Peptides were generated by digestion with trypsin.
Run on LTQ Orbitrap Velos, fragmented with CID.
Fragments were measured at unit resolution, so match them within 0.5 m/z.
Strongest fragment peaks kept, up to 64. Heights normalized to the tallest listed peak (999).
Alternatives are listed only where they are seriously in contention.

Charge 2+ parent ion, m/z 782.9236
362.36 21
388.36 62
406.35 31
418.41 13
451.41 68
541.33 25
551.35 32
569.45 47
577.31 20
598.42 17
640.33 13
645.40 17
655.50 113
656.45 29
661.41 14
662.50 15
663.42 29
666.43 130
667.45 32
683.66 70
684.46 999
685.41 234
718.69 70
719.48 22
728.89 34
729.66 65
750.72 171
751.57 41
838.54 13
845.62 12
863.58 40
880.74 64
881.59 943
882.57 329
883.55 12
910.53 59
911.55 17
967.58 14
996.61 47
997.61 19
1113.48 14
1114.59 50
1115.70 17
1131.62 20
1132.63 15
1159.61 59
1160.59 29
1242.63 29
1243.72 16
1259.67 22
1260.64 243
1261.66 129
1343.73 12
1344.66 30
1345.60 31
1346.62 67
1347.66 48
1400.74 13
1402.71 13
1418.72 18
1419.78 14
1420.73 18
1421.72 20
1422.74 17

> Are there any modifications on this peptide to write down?
Yes, list an iTRAQ 8-plex tag on the N-terminus and an iTRAQ 8-plex tag on K8.

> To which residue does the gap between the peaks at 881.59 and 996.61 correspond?
The difference is 115.02, which corresponds to aspartate (D), residue mass 115.03.

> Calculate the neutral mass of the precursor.
Take the m/z, subtract 1.00728, multiply what remains by 2, and you get 1563.833 Da.

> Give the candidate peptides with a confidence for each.
* [iTRAQ8plex]-TYDPEGFK[iTRAQ8plex]: 99%

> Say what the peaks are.
  684.46 b3
  881.59 y5
  882.57 y5 M+1
  685.41 b3 M+1
  666.43 b3-H2O
  655.50 y3
  451.41 y1
  910.53 b5
  1159.61 y7
  1114.59 b7
  569.45 b2
  996.61 y6
  863.58 y5-H2O
  551.35 b2-H2O
  406.35 b1
  1160.59 y7 M+1
  541.33 a2
  997.61 y6 M+1
  911.55 b5 M+1
  1115.70 b7 M+1
  598.42 y2
  967.58 b6

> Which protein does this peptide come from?
Diphosphoinositol polyphosphate phosphohydrolase 3-alpha (Nudt11, D3ZYH3, Rattus norvegicus), residues 10 to 17.

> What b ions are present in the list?
b1, b2, b3, b5, b6 and b7.

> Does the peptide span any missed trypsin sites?
No, none.

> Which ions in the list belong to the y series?
y1, y2, y3, y5, y6 and y7.